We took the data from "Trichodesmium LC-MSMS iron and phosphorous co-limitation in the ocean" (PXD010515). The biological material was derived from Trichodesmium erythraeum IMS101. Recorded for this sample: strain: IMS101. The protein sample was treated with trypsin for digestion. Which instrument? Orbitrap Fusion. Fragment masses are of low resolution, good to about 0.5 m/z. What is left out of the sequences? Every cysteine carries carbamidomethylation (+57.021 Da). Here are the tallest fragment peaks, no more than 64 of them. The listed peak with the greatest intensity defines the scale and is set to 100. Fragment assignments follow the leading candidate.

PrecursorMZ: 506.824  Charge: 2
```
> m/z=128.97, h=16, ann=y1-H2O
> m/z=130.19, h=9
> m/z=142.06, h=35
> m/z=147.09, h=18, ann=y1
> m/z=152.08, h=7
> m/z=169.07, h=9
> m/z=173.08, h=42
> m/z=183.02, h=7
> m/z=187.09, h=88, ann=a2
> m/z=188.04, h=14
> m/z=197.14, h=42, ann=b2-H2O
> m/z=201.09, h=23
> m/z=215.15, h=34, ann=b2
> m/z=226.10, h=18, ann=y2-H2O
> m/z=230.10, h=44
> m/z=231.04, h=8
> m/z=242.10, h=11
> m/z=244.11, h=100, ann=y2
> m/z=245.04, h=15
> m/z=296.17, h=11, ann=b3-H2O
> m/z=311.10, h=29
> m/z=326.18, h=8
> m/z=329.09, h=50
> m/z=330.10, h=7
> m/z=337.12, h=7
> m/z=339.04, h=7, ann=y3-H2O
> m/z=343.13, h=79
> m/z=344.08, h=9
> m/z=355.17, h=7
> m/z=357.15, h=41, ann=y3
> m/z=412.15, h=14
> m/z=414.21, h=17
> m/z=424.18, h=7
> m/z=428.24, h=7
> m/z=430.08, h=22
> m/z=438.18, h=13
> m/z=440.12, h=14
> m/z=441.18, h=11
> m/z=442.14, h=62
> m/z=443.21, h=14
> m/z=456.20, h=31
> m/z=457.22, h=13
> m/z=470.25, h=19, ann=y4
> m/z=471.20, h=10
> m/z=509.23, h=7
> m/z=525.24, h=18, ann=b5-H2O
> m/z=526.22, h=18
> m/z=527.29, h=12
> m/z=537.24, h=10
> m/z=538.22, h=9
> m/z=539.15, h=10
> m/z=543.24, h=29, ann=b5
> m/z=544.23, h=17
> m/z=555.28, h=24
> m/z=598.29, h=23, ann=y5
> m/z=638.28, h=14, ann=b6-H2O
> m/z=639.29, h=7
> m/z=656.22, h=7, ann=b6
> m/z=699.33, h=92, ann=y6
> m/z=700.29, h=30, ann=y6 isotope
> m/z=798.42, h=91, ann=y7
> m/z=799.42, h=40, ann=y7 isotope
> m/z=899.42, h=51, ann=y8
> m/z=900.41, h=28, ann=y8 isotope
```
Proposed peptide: ITVTQILPK [0.99]
Mods: none | Chemical formula: C47H85N11O13 | Monoisotopic mass: 1011.6328 Da | Explained intensity: 51% | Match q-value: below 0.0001 | Protein: Aminopeptidase N (Tery_0295, Q119P9) | Protein positions: 475-483 | Neutral mass: 1011.633 Da